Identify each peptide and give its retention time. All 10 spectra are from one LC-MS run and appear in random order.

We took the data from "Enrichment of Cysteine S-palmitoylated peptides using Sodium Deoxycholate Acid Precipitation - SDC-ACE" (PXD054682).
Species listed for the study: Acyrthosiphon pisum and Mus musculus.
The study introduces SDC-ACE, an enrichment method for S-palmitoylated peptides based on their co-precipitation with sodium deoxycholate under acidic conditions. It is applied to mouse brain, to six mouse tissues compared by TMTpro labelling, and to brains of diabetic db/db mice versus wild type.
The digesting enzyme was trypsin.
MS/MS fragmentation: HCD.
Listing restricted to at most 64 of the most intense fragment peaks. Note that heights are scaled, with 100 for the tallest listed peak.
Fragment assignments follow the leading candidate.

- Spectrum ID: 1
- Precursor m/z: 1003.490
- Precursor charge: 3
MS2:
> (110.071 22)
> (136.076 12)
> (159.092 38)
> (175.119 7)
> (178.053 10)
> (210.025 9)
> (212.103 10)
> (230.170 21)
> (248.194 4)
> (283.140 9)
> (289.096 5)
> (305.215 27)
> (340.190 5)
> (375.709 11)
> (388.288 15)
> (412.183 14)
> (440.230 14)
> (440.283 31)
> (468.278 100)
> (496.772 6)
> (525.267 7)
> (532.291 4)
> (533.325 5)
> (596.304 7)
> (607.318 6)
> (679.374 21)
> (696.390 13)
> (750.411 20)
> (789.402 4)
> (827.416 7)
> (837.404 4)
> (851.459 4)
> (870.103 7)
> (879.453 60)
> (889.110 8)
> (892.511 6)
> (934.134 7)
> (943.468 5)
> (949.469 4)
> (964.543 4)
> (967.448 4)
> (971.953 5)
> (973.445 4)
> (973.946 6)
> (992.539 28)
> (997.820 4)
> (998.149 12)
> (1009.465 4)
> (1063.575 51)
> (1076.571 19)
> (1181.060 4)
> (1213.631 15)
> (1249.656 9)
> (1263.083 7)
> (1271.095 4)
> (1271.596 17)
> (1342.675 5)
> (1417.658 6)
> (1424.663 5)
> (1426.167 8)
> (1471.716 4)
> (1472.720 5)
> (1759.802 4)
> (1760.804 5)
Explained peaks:
1076.571: y6
1213.631: y7 +H
607.318: y7 2+
1342.675: y8 +E
1471.716: y9 +E
1759.802: y11 +C(+57.02)Q
973.445: y12 2+ +W
1271.095: y18 2+
468.278: b1 +(+304.21)-Y
679.374: b3 +PN
750.411: b4 +A
879.453: b5 +E
992.539: b6 +L
1063.575: b7 +A
1249.656: b8 +W
440.283: a1
851.459: a5
964.543: a6
997.820: precursor-NH3 3+
212.103: int. PN
283.140: int. PNA
289.096: int. C(+57.02)Q
412.183: int. PNAE
525.267: int. PNAEL
596.304: int. PNAELA
110.071: imm(H)
136.076: imm(Y)
159.092: imm(W)
305.215: tag ion
973.946: y12 2+ M+1
998.149: precursor-NH3 3+ M+1
1472.720: y9 M+1
1760.804: y11 M+1
Best match: (+304.21)-YPNAELAWC(+57.02)QEEHK(+304.21)NQGYY, very high
RT (min): 71.4

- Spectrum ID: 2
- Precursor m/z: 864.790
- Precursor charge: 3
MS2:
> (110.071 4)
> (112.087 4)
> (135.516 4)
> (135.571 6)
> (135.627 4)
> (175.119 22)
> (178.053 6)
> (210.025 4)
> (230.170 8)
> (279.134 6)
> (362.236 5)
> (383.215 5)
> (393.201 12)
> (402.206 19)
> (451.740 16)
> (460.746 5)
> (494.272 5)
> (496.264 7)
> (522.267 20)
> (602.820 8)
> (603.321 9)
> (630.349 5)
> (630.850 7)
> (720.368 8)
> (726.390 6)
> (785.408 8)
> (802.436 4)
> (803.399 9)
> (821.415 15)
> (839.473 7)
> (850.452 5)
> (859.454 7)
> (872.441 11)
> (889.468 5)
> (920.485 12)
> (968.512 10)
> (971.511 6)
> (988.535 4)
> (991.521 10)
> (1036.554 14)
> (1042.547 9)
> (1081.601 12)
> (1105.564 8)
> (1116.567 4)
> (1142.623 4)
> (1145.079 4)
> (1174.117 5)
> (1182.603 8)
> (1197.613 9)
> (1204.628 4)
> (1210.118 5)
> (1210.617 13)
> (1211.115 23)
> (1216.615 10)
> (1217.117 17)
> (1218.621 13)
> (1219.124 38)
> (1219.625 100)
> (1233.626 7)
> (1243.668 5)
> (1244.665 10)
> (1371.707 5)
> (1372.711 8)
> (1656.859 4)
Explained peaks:
175.119: y1 +R
802.436: y6
889.468: y7 +S
988.535: y8 +V
630.349: y11 2+ +TVA
362.236: b1 +(+304.21)-G
522.267: b2 +C(+57.02)
720.368: b4 +PT
821.415: b5 +T
920.485: b6 +V
991.521: b7 +A
1105.564: b8 +N
1204.628: b9 +V
785.408: y6-NH3
872.441: y7-NH3
971.511: y8-NH3
1042.547: y9-NH3
1371.707: y12-NH3
803.399: b5-H2O
494.272: a2
112.087: imm(R-NH3)
630.850: y11 2+ M+1
1372.711: y12-NH3 M+1
Best match: (+304.21)-GC(+57.02)PTTVANVETVAVSPTIC(+57.02)RR, very high
RT (min): 65.9

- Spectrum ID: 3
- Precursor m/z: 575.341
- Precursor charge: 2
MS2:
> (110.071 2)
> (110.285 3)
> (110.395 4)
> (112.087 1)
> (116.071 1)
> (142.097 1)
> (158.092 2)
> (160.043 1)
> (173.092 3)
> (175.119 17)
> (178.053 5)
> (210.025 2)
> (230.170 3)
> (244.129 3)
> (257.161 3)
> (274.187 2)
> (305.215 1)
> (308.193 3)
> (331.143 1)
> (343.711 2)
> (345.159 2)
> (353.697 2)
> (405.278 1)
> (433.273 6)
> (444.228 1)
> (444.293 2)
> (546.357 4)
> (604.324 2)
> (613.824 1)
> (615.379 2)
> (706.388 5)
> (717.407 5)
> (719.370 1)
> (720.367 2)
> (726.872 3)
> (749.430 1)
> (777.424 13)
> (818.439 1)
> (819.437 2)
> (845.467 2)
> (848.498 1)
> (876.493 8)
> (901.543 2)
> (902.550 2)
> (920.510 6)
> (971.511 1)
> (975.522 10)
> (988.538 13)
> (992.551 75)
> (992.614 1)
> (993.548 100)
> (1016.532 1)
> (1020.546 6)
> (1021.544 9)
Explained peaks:
175.119: y1 +R
274.187: y2 +V
444.293: y4 +AV
604.324: y5 +C(+57.02)
717.407: y6 +L
433.273: b1 +(+304.21)-Q
546.357: b2 +L
706.388: b3 +C(+57.02)
777.424: b4 +A
876.493: b5 +V
158.092: y1-NH3
257.161: y2-NH3
405.278: a1
749.430: a4
848.498: a5
112.087: imm(R-NH3)
305.215: tag ion
Best match: (+304.21)-QLC(+57.02)AVVR, very high
RT (min): 54.9

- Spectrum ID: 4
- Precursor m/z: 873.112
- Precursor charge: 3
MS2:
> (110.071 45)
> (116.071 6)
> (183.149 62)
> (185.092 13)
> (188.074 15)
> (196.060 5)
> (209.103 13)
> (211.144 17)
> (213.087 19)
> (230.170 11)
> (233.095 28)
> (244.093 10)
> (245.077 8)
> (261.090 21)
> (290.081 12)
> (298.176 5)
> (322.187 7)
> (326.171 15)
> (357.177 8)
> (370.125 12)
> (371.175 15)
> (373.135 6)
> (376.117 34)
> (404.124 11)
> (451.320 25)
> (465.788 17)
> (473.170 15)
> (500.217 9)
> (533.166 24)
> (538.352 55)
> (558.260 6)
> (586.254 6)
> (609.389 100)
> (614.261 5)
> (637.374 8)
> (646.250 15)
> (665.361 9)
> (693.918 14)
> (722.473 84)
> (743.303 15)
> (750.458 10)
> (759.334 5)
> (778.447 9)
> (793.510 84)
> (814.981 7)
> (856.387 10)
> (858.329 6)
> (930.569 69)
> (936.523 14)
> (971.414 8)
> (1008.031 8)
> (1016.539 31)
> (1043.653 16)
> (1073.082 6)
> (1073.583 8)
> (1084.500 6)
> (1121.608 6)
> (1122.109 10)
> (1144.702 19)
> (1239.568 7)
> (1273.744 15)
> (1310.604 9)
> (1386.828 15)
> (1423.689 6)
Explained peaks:
451.320: y1 +K(+304.21)
538.352: y2 +S
609.389: y3 +A
722.473: y4 +I
793.510: y5 +A
930.569: y6 +H
465.788: y6 2+
1043.653: y7 +L
1144.702: y8 +T
1273.744: y9 +E
637.374: y9 2+
1386.828: y10 +L
693.918: y10 2+
750.458: y11 2+ +I
814.981: y12 2+ +E
936.523: y14 2+ +EN
1016.539: y15 2+ +C(+57.02)
1073.082: y16 2+ +I
1121.608: y17 2+ +P
261.090: b2 +ME
376.117: b3 +D
473.170: b4 +P
586.254: b5 +I
1008.031: y15-NH3 2+
233.095: a2
558.260: a5
183.149: int. PI-CO
185.092: int. DP-CO
209.103: int. HA
211.144: int. PI
213.087: int. DP
244.093: int. EN
245.077: int. ED
290.081: int. C(+57.02)E
322.187: int. LHA
326.171: int. DPI
357.177: int. NEI
371.175: int. PIC(+57.02)
373.135: int. ENE
404.124: int. C(+57.02)EN
500.217: int. PIC(+57.02)E
533.166: int. C(+57.02)ENE
614.261: int. PIC(+57.02)EN
743.303: int. PIC(+57.02)ENE
110.071: imm(H)
1073.583: y16 2+ M+1
1122.109: y17 2+ M+1
Best match: MEDPIC(+57.02)ENEILETLHAIASK(+304.21), very high
RT (min): 91.9

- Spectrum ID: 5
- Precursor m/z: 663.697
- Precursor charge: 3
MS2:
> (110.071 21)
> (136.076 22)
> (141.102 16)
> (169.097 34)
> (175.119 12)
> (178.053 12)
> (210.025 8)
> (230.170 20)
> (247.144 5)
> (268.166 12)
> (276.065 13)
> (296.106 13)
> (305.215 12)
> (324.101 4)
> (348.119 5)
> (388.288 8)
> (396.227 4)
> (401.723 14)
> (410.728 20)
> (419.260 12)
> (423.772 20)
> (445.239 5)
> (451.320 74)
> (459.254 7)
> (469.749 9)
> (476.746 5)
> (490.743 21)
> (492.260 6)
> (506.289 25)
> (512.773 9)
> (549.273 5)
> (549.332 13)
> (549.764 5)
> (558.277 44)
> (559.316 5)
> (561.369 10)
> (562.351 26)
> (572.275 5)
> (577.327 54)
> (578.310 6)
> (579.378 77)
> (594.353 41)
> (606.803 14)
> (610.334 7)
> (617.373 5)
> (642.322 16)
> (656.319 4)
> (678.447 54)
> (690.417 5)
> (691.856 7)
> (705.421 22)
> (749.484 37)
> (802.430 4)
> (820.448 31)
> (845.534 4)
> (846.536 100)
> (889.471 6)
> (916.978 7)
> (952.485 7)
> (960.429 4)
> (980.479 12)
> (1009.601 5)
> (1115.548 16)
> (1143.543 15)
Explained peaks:
451.320: y1 +K(+304.21)
579.378: y2 +Q
678.447: y3 +V
749.484: y4 +A
846.536: y5 +P
423.772: y5 2+
1009.601: y6 +Y
705.421: b4
820.448: b5 +D
410.728: b5 2+
980.479: b6 +C(+57.02)
490.743: b6 2+
1143.543: b7 +Y
572.275: b7 2+
656.319: b9 2+ +PA
561.369: y2-H2O
562.351: y2-NH3
802.430: b5-H2O
401.723: b5-H2O 2+
952.485: a6
1115.548: a7
141.102: int. PA-CO
169.097: int. PA
268.166: int. PAV
276.065: int. DC(+57.02)
296.106: int. C(+57.02)Y-CO
324.101: int. C(+57.02)Y
396.227: int. PAVQ
136.076: imm(Y)
305.215: tag ion
Best match: NSAK(+304.21)DC(+57.02)YPAVQK(+304.21), very high
RT (min): 47.5

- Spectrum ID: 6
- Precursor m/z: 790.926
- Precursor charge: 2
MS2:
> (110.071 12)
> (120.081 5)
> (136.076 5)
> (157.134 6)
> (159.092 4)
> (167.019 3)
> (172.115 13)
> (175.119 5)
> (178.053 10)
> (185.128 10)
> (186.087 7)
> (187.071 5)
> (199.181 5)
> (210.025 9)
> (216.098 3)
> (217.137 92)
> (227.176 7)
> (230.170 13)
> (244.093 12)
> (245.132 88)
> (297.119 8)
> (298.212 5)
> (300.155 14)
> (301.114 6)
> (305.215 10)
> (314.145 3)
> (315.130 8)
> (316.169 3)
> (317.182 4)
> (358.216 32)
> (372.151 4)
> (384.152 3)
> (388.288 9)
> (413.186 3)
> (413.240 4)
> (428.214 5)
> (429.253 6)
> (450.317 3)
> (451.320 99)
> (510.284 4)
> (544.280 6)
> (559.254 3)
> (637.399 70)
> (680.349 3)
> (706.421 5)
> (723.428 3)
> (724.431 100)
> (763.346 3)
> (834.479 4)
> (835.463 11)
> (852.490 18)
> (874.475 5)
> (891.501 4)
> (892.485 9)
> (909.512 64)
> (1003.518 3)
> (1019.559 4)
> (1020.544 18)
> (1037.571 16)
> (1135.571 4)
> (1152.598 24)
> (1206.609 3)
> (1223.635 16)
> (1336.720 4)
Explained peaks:
451.320: y1 +K(+304.21)
637.399: y2 +W
724.431: y3 +S
852.490: y4 +Q
909.512: y5 +G
1037.571: y6 +Q
1152.598: y7 +D
1223.635: y8 +A
1336.720: y9 +L
245.132: b2 +ML
358.216: b3 +L
429.253: b4 +A
544.280: b5 +D
706.421: y3-H2O
834.479: y4-H2O
835.463: y4-NH3
891.501: y5-H2O
892.485: y5-NH3
1019.559: y6-H2O
1020.544: y6-NH3
510.284: y6-H2O 2+
1135.571: y7-NH3
1206.609: y8-NH3
217.137: a2
157.134: int. LA-CO
185.128: int. LA
186.087: int. QG
187.071: int. AD
199.181: int. LL-CO
216.098: int. QS
227.176: int. LL
244.093: int. DQ
298.212: int. LLA
300.155: int. LAD
301.114: int. DQG
314.145: int. QGQ
315.130: int. ADQ
372.151: int. ADQG
413.240: int. LLAD
428.214: int. LADQ
159.092: imm(W)
305.215: tag ion
Best match: MLLADQGQSWK(+304.21), very high
RT (min): 66.9

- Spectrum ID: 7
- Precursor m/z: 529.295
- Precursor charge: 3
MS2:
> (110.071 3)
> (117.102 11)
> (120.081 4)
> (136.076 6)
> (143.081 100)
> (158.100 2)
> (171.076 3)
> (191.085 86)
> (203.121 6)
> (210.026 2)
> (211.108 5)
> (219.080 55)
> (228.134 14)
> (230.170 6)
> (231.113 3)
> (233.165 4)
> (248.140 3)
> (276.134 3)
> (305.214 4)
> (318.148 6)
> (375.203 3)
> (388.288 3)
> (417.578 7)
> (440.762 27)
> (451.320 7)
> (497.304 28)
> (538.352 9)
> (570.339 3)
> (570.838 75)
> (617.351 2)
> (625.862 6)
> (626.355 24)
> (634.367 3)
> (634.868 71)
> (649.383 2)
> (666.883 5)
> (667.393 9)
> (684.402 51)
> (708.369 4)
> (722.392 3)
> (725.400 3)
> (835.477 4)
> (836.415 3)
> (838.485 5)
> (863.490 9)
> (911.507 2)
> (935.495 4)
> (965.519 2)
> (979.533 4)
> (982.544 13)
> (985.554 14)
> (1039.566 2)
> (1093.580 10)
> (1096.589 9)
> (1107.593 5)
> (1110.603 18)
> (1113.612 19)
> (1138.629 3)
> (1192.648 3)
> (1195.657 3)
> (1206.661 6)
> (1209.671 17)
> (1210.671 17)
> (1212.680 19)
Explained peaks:
451.320: y1 +K(+304.21)
538.352: y2 +S
667.393: y3 +E
440.762: y5 2+ +GR
497.304: y6 2+ +I
570.838: y7 2+ +F
634.868: y8 2+ +Q
684.402: y9 2+ +V
219.080: b2 +SM
318.148: b3 +V
649.383: y3-H2O
863.490: y5-NH3
625.862: y8-H2O 2+
626.355: y8-NH3 2+
191.085: a2
228.134: int. VQ
248.140: int. QF-CO
276.134: int. QF
375.203: int. VQF
120.081: imm(F)
305.214: tag ion
Best match: SMVQFIGRESK(+304.21), very high
RT (min): 57.8

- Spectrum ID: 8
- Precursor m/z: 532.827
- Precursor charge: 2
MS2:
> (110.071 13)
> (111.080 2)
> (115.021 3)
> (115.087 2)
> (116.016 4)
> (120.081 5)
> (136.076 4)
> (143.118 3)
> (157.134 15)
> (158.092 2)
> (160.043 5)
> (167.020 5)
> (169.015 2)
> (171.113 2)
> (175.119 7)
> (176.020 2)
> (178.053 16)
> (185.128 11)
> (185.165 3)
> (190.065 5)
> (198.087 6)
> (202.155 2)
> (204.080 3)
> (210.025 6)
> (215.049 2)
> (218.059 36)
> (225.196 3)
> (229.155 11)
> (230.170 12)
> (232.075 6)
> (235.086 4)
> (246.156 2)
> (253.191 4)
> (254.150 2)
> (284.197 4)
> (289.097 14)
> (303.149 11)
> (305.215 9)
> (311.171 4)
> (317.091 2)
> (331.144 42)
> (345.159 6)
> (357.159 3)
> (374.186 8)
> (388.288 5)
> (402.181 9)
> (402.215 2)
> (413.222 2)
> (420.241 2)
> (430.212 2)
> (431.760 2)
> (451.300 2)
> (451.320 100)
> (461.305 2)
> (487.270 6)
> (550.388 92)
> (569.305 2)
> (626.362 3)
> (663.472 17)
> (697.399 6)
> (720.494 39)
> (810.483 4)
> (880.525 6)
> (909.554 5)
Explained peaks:
451.320: y1 +K(+304.21)
550.388: y2 +V
663.472: y3 +L
720.494: y4 +G
880.525: y5 +C(+57.02)
185.128: b2 +LA
345.159: b3 +C(+57.02)
402.181: b4 +G
157.134: a2
374.186: a4
143.118: int. GL-CO
171.113: int. GL
190.065: int. C(+57.02)G-CO
204.080: int. AC(+57.02)-CO
218.059: int. C(+57.02)G
232.075: int. AC(+57.02)
289.097: int. AC(+57.02)G
331.144: int. C(+57.02)GL
430.212: int. C(+57.02)GLV
305.215: tag ion
Best match: LAC(+57.02)GLVK(+304.21), high
RT (min): 53.2

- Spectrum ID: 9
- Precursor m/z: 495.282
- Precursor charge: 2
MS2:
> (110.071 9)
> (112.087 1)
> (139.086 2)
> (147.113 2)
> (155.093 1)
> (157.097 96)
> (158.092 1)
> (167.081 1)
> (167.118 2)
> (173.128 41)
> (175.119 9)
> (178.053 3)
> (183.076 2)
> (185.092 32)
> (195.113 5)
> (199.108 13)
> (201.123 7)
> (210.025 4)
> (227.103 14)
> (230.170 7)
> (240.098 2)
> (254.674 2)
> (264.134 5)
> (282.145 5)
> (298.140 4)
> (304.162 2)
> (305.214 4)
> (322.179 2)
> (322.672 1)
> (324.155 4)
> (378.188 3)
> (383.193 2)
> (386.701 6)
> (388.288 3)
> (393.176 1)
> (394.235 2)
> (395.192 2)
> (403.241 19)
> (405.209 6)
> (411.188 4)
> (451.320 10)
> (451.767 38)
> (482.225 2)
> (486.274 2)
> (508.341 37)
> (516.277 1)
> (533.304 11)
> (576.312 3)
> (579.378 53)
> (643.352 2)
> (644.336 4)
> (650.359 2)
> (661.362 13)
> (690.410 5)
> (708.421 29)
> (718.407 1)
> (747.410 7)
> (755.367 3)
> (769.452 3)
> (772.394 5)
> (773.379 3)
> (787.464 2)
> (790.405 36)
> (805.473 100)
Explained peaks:
451.320: y1 +K(+304.21)
508.341: y2 +G
579.378: y3 +A
708.421: y4 +E
805.473: y5 +P
403.241: y5 2+
451.767: y6 2+ +P
185.092: b2 +SP
282.145: b3 +P
411.188: b4 +E
482.225: b5 +A
690.410: y4-H2O
787.464: y5-H2O
394.235: y5-H2O 2+
167.081: b2-H2O
264.134: b3-H2O
393.176: b4-H2O
157.097: a2
383.193: a4
486.274: precursor-H2O 2+
167.118: int. PP-CO
195.113: int. PP
199.108: int. PE-CO
227.103: int. PE
298.140: int. PEA
324.155: int. PPE
395.192: int. PPEA
305.214: tag ion
Best match: SPPEAGK(+304.21), very high
RT (min): 29.6

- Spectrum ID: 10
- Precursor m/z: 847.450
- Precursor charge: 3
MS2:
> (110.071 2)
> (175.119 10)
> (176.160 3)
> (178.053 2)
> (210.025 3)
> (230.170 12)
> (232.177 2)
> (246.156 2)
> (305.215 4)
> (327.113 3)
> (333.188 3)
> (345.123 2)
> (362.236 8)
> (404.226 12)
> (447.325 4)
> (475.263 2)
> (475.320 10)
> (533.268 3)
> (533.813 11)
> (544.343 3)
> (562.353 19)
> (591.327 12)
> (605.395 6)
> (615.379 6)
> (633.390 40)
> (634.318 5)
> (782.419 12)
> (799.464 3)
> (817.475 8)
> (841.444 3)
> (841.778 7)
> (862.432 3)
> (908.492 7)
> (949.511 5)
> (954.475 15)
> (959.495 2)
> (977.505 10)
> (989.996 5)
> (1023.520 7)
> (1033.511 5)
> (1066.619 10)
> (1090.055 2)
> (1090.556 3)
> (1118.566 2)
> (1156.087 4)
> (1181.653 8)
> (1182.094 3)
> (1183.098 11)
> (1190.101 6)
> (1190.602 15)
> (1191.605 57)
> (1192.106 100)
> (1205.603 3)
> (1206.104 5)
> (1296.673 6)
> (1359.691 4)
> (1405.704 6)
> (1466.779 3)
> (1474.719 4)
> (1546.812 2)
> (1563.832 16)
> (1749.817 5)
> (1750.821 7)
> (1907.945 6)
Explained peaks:
175.119: y1 +R
246.156: y2 +A
333.188: y3 +S
404.226: y4 +A
533.268: y5 +E
634.318: y6 +T
1066.619: y7 +K(+304.21)
533.813: y7 2+
1181.653: y8 +D
591.327: y8 2+
1296.673: y9 +D
1466.779: y11 +GL
1563.832: y12 +P
782.419: y12 2+
862.432: y13 2+ +C(+57.02)
1907.945: y15 +PS
954.475: y15 2+
989.996: y16 2+ +A
1033.511: y17 2+ +S
1090.055: y18 2+ +L
362.236: b1 +(+304.21)-G
475.320: b2 +L
562.353: b3 +S
633.390: b4 +A
817.475: b6 +PS
977.505: b7 +C(+57.02)
1359.691: b11
1474.719: b12 +D
1546.812: y12-NH3
544.343: b3-H2O
615.379: b4-H2O
799.464: b6-H2O
959.495: b7-H2O
447.325: a2
605.395: a4
949.511: a7
841.444: precursor-H2O 3+
841.778: precursor-NH3 3+
327.113: int. PSC(+57.02)-H2O
345.123: int. PSC(+57.02)
305.215: tag ion
1090.556: y18 2+ M+1
Best match: (+304.21)-GLSAPSC(+57.02)PGLDDK(+304.21)TEASAR, very high
RT (min): 59.2